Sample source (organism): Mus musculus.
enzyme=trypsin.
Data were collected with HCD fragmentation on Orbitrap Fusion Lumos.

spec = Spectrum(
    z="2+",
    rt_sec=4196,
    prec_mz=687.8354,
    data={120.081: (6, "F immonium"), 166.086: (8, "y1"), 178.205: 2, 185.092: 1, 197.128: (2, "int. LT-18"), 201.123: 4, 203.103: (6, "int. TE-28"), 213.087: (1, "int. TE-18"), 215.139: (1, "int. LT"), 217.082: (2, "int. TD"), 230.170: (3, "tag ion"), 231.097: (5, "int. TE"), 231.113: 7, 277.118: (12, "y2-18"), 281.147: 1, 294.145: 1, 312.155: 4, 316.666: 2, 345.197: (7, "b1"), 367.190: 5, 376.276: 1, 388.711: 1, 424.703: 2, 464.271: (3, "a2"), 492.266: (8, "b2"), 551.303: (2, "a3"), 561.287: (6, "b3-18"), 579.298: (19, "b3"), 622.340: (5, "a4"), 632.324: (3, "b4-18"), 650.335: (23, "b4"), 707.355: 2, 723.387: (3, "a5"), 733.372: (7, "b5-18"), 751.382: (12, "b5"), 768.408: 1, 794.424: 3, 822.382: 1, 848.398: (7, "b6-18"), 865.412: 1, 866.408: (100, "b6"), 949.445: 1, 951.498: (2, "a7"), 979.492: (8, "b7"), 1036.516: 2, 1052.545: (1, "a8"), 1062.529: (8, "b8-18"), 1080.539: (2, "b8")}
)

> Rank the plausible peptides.
* [+229.1629]-DFSATDLTEF (99%)

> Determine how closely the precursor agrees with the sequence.
theoretical_mz=687.8350; error=+0.6 ppm.

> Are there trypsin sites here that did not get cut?
Missed sites: 0.